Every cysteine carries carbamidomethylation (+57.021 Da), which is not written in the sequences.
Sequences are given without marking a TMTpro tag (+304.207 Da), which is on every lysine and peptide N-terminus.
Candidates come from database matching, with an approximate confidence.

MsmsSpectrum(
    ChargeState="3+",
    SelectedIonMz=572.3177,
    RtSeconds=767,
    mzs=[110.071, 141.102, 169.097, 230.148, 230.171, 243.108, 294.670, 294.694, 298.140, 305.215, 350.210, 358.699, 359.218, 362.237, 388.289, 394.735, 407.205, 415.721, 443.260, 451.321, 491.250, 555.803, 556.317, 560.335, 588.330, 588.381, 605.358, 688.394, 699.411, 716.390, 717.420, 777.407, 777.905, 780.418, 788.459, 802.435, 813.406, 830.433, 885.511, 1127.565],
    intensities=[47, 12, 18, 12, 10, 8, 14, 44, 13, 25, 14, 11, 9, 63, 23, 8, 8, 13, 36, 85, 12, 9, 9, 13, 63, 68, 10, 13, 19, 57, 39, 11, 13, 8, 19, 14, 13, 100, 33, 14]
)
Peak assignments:
451.32	y1 +K
588.38	y2 +H
294.69	y2^2
717.42	y3 +E
359.22	y3^2
788.46	y4 +A
394.74	y4^2
885.51	y5 +P
443.26	y5^2
362.24	b1 +G
588.33	b3 +PE
716.39	b4 +Q
830.43	b5 +N
1127.57	b8 +PAE
699.41	y3-H2O
350.21	y3-H2O^2
555.80	y7-NH3^2
813.41	b5-NH3
560.34	a3
688.39	a4
802.44	a5
141.10	internal PA-CO
169.10	internal PA
243.11	internal QN
298.14	internal PAE
110.07	Imm-H
305.22	tag ion
Best match: GPEQNPAEHK
Probability: 0.99
Mods: only the fixed ones
Elemental formula: C62[13C]14H121N17[15N]4O23
Precursor mass error: +1.0 ppm
Cleavages seen: 8 of 9
Species: Homo sapiens
Order not shown by the fragments: P2-E3

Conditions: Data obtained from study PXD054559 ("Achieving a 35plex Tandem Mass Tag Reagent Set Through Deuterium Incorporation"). The origin of the sample is Homo sapiens. Recorded for this sample: material: cells. Digestion was done with trypsin. Ions fragmented via HCD.